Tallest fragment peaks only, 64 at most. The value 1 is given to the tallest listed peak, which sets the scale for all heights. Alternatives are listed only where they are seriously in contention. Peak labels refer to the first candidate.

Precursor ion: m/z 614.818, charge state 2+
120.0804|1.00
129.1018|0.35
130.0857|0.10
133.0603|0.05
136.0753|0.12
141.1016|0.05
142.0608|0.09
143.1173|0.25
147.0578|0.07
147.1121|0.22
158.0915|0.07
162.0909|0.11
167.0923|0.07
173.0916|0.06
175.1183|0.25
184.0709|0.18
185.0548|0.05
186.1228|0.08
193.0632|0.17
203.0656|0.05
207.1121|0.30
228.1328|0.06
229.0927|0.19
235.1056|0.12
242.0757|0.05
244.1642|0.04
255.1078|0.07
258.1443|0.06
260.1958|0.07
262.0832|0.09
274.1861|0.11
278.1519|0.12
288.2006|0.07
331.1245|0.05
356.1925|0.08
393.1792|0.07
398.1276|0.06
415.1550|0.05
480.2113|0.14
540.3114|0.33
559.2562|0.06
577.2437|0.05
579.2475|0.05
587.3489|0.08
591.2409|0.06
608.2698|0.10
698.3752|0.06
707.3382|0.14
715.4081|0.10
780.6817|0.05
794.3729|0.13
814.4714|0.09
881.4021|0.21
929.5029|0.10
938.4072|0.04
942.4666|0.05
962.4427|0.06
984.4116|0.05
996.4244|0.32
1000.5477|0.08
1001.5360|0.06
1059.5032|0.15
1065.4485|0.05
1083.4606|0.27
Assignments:
y(1) +K 147.11
y(2) +L 260.20
y(5) +NNV 587.35
y(6) +Q 715.41
y(7) +V 814.47
y(8) +D 929.50
y(9) +A 1000.55
b(2) +[Carbamidomethyl]-GN 229.09
b(4) +AD 415.16
y(1)-H2O 129.10
y(1)-NH3 130.09
y(6)-NH3 698.38
b(4)-NH3 398.13
Shortlist:
- [Carbamidomethyl]-GNADVQNNVLK [70%]

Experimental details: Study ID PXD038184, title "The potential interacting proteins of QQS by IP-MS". Organism: Arabidopsis thaliana. Protein digestion was performed with trypsin. Fragmentation by HCD; spectra measured on LTQ.